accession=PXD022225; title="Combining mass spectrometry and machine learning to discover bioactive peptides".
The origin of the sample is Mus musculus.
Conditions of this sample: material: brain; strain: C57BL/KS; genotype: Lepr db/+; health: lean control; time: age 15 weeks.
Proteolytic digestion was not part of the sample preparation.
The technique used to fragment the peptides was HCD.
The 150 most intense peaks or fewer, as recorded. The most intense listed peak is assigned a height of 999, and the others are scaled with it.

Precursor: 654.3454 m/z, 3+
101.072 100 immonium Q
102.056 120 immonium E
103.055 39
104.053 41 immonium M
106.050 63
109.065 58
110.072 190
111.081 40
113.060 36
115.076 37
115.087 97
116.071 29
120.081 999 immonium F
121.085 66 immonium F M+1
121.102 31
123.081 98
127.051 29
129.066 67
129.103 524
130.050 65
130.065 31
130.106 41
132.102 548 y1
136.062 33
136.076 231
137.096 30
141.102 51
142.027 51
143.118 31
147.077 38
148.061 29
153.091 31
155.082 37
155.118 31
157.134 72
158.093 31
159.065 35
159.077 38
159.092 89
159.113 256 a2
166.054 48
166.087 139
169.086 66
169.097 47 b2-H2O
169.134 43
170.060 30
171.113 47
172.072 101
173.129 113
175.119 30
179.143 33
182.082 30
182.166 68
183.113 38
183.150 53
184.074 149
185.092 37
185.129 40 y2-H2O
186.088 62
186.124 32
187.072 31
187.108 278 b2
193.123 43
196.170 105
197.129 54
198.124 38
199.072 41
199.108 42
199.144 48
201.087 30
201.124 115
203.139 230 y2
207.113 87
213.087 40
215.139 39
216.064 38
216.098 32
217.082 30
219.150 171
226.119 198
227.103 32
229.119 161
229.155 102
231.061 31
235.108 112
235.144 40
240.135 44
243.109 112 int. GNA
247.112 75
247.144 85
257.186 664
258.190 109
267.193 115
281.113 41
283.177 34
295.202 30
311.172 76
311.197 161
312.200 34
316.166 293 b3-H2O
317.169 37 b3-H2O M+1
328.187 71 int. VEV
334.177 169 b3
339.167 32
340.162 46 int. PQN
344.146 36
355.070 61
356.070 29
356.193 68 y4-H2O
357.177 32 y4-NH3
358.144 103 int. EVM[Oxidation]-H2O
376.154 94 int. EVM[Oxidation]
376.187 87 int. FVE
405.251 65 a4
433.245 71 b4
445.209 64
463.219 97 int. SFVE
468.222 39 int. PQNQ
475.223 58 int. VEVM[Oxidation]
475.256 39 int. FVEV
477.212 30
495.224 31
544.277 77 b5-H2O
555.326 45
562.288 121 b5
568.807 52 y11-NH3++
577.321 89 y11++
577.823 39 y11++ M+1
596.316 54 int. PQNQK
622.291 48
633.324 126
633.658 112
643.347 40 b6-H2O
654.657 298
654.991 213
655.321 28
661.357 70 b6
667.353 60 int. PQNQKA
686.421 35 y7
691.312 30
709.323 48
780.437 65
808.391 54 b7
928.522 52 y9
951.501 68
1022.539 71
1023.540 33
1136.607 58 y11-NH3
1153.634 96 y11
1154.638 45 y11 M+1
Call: VSFVEVM[Oxidation]PQNQKAIGNAL
Posterior probability: 99%
Modified residues: oxidation on M7
Chemical formula: C86H141N23O27S
Calculated mass: 1960.0088 Da
Share of listed intensity explained: 39%
Cleavages seen: 10 of 17
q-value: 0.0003
Protein: ATP synthase peripheral stalk subunit d, mitochondrial (Atp5pd, Q9DCX2)
Taxon: Mus musculus
Residues whose order the peaks leave open: V1-S2, P8-Q9, N10-Q11, K12-N16